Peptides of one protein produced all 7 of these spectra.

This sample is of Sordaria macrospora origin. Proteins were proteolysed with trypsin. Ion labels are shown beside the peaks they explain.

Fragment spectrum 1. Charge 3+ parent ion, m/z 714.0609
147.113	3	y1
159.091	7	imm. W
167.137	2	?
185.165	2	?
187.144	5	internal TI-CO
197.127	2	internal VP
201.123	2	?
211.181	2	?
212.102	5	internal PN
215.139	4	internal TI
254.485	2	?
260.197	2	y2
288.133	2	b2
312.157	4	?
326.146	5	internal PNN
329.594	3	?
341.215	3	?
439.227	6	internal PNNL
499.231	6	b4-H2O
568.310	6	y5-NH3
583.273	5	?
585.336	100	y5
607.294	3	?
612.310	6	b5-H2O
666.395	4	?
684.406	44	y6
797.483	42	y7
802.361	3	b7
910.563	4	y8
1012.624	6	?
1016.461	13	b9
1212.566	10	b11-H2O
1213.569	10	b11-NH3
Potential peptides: {"WTQTIGDVDITILVPNNLK": "confident, 99%"}

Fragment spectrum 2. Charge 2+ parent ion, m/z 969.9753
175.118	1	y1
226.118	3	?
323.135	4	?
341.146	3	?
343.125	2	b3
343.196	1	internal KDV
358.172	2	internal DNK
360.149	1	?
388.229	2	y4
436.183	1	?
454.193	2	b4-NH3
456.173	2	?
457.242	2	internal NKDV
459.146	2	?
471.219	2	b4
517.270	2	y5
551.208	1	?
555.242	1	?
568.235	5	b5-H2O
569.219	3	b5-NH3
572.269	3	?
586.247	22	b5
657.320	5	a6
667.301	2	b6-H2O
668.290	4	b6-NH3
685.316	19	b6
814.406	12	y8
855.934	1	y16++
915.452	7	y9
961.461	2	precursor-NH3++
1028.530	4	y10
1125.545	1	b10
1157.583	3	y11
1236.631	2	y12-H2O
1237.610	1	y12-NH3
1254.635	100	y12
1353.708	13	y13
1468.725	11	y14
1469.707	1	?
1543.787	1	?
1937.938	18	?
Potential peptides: {"(+42.01)-ADNKDVPELTPAEEAAAR": "confident, 99%"}

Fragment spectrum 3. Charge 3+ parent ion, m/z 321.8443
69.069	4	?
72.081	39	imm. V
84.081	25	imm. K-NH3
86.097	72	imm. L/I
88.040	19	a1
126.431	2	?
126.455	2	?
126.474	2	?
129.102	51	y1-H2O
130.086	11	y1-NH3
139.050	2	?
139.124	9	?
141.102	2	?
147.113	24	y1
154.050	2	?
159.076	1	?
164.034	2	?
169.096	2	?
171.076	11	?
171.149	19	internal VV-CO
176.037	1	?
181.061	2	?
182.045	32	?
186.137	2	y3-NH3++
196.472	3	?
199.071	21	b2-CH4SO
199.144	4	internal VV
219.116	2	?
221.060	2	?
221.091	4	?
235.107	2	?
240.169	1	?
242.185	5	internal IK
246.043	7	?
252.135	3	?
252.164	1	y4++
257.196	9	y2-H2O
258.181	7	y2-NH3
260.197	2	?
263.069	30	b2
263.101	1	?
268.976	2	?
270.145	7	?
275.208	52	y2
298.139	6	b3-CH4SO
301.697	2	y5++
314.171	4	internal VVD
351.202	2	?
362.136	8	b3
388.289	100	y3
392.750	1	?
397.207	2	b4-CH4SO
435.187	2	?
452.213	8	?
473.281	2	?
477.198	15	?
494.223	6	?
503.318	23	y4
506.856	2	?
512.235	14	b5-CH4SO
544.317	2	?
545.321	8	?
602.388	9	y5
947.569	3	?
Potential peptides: {"DM(+15.99)VVDIKK": "confident, 99%"}

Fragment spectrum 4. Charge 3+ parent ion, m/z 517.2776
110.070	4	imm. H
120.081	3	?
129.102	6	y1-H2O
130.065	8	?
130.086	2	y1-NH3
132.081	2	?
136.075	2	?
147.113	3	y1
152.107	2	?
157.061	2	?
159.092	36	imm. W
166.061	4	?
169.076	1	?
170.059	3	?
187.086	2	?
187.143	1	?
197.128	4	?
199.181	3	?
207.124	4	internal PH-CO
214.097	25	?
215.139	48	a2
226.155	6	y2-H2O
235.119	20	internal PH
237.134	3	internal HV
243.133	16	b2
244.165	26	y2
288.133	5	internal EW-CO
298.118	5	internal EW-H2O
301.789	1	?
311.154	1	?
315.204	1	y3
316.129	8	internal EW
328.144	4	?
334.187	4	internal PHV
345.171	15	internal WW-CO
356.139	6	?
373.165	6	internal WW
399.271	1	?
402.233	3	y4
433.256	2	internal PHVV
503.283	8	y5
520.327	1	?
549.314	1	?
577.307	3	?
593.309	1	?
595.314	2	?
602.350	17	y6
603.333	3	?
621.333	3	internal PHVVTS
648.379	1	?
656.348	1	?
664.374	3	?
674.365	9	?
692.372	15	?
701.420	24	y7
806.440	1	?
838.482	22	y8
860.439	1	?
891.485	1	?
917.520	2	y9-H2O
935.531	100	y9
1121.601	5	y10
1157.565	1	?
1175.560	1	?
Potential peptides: {"LEWWPHVVTSAPK": "confident, 99%"}

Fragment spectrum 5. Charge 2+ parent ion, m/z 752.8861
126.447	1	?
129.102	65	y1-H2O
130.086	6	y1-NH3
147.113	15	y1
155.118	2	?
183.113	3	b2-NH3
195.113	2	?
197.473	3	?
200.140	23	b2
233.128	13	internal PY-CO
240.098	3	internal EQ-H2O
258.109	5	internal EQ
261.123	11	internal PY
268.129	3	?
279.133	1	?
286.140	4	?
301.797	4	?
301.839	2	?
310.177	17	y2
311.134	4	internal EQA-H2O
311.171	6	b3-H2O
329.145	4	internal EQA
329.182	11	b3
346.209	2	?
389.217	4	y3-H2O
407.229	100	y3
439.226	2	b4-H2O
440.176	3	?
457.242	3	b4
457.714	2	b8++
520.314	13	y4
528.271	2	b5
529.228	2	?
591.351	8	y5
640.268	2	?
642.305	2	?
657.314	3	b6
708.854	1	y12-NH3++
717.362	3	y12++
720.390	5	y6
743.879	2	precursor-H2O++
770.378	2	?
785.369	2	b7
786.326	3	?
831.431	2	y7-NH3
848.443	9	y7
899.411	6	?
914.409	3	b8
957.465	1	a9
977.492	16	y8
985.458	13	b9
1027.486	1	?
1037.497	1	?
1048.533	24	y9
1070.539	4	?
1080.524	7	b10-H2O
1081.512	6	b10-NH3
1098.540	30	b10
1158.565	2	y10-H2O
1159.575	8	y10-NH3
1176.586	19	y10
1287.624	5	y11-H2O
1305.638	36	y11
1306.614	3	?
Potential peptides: {"AKEQAEQEALPYK": "confident, 99%"}

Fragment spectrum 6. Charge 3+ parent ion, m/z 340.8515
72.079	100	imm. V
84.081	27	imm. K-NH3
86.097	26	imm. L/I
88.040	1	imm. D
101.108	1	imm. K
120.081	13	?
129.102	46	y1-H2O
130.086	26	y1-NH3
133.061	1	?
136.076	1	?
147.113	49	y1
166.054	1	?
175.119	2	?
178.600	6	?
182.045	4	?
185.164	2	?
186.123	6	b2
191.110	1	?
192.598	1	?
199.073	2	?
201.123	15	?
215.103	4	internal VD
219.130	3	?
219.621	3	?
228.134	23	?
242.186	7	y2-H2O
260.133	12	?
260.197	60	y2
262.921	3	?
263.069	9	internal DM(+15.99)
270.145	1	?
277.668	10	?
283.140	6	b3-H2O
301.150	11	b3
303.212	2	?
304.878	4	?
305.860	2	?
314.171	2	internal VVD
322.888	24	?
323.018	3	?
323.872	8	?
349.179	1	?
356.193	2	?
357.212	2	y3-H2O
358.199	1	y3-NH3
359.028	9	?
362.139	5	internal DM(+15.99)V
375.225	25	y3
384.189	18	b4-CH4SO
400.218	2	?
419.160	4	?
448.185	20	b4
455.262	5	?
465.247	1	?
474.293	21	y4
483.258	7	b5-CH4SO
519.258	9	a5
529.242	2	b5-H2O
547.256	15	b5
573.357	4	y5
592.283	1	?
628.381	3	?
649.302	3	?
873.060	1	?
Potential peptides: {"GKDM(+15.99)VVDIK": "confident, 99%"}

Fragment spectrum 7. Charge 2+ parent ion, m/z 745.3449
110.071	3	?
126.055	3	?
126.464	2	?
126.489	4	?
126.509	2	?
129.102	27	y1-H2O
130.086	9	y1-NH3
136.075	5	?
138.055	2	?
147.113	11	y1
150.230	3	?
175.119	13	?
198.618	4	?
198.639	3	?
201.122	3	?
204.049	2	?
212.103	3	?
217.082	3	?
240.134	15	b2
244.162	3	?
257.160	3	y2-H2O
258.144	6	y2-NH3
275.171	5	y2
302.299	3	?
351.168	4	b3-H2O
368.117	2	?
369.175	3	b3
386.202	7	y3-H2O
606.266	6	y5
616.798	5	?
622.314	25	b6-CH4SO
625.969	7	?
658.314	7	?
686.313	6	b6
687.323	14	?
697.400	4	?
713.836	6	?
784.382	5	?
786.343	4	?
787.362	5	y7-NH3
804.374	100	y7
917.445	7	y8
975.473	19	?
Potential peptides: {"(-17.03)-QKEM(+15.99)GLPTSDEQK": "confident, 99%"}

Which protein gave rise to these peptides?
Nuclear movement protein nudC (SMACR_05775, A0A8S8ZL94).

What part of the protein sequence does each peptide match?
ADNKDVPELTPAEEAAAR (2-19), AKEQAEQEALPYK (20-32), WTQTIGDVDITILVPNNLK (33-51), GKDMVVDIK (52-60), DMVVDIKK (54-61), LEWWPHVVTSAPK (112-124), QKEMGLPTSDEQK (157-169).

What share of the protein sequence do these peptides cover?
Coverage by residue: 86 of 192 (45%).